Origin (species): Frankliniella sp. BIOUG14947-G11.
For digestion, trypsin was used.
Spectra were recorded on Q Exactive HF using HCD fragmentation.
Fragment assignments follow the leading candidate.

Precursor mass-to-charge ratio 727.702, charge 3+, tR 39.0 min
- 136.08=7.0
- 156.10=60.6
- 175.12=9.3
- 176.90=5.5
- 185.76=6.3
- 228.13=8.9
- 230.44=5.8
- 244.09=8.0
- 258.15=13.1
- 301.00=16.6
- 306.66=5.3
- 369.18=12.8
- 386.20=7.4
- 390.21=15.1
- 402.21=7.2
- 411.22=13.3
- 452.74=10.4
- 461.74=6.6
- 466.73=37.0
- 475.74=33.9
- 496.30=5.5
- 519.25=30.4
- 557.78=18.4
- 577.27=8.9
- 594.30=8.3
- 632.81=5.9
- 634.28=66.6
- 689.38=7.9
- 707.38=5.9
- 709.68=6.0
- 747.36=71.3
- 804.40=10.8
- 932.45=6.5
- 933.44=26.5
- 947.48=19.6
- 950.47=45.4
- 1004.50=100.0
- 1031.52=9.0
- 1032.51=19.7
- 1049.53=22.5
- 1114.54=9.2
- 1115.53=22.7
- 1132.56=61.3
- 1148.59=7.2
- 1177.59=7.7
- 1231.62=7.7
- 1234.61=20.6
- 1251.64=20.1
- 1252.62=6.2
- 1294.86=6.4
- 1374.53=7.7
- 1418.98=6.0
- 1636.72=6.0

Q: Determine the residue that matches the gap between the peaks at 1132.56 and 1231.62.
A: Observed difference: 99.06. Matching residue: valine (V). Residue mass: 99.07.

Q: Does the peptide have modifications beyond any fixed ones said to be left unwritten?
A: Yes, the peptide bears lactylation on K12.

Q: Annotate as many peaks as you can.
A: 175.12 (y1) | 228.13 (int(LN)) | 244.09 (int(NE)) | 258.15 (int(GK(lac))) | 386.20 (int(QGK(lac))) | 390.21 (y3) | 402.21 (b7-H2O++) | 411.22 (b7++) | 466.73 (b8-H2O++) | 475.74 (b8++) | 519.25 (y4) | 557.78 (y9-H2O++) | 577.27 (b5-NH3) | 594.30 (b5) | 634.28 (y5) | 707.38 (b6) | 747.36 (y6) | 804.40 (b7-NH3) | 932.45 (b8-H2O) | 933.44 (b8-NH3) | 947.48 (y7) | 950.47 (b8) | 1004.50 (y8) | 1031.52 (b9-H2O) | 1032.51 (b9-NH3) | 1049.53 (b9) | 1114.54 (y9-H2O) | 1115.53 (y9-NH3) | 1132.56 (y9) | 1177.59 (b10) | 1231.62 (y10) | 1234.61 (b11)

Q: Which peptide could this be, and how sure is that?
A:
1. QLQHSLNEVQGK(lac)LDETNR | fairly high

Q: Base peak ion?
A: For m/z 1004.50, the assignment is y8: the last 8 residues (GKLDETNR), charge 1+.

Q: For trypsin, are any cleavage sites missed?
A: Missed cleavages: none.

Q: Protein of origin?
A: Myosin heavy chain, muscle isoform X5 (LOC113201709, A0A9C6XQK9, Frankliniella occidentalis), residues 1257 to 1274; number of other genes with the same peptide: 1.

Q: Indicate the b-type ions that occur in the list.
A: b5, b6, b7, b8, b9, b10 and b11.